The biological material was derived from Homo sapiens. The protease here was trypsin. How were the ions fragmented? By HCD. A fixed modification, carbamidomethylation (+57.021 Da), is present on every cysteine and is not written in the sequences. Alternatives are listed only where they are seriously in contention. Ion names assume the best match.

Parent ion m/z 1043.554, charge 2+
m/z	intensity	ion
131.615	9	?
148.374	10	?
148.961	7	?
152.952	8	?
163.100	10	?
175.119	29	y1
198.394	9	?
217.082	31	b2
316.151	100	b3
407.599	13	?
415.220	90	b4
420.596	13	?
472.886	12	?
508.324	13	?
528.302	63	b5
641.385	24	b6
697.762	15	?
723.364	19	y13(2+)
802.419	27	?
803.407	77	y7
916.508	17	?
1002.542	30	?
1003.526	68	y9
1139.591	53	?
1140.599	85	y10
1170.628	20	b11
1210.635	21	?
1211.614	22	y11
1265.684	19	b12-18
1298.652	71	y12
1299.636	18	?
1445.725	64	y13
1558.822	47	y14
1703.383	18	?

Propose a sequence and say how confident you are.
SEVVILFSAHSLPMSVVN[Deamidated]R [confident, 99%]

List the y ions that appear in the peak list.
y1, y7, y9, y10, y11, y12, y13 and y14.

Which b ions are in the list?
b2, b3, b4, b5, b6 and b11.

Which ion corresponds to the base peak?
mz=316.151; ion=b3; description=the first 3 residues (SEV), charge 1+

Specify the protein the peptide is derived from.
Ferrochelatase, mitochondrial (FECH, P22830), residues 254 to 272.